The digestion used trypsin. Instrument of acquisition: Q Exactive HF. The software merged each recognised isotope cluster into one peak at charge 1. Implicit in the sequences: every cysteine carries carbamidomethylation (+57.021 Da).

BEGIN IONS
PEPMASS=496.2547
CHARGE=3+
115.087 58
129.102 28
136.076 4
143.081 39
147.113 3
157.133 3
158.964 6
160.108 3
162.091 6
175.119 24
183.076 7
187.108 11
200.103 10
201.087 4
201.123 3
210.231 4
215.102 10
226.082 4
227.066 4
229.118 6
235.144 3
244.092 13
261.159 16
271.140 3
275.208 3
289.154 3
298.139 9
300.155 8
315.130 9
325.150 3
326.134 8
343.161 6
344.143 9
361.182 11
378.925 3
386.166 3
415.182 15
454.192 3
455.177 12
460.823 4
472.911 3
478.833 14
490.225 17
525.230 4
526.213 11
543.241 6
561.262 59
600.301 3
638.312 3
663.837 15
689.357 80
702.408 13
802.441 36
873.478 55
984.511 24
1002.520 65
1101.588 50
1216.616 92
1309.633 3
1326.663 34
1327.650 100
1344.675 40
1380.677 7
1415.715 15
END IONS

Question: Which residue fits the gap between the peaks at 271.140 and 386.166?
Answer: Measured gap 115.026 versus residue mass 115.027: a match to aspartate (D).

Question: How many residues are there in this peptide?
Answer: 14 residues.

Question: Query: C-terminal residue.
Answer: R = arginine.

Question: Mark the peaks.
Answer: y1 175.119; y3 361.182; y4 490.225; y5 561.262; y6 689.357; y7 802.441; y8 873.478; y9 1002.520; y10 1101.588; y11 1216.616; y12 1344.675; y13 1415.715; b2 143.081; b3 271.140; b4 386.166; y9-H2O 984.511; y11-NH3++ 600.301; y12-H2O 1326.663; y12-NH3 1327.650; y12-H2O++ 663.837; a2 115.087; internal EA-H2O 183.076; internal DV-CO 187.108; internal AQ 200.103; internal EA 201.087; internal VE-CO 201.123; internal DV 215.102; internal VE 229.118; internal QD 244.092; internal VEA 300.155; internal AQD 315.130; internal DVE-H2O 326.134; internal QDV 343.161; internal DVE 344.143; internal DVEA 415.182

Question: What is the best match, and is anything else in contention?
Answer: AAQDVEAIKAEADR
Confidence: 99%

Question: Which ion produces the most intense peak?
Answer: m/z 1327.650 is y12-NH3: the last 12 residues (QDVEAIKAEADR), charge 1+ after loss of ammonia.

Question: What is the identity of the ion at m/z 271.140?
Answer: m/z 271.140 represents b3, namely the first 3 residues (AAQ), charge 1+.

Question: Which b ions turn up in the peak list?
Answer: b2, b3 and b4.

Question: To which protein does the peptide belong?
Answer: Uncharacterized protein (NVIE_014340, A0A060HK50), residues 190 to 203.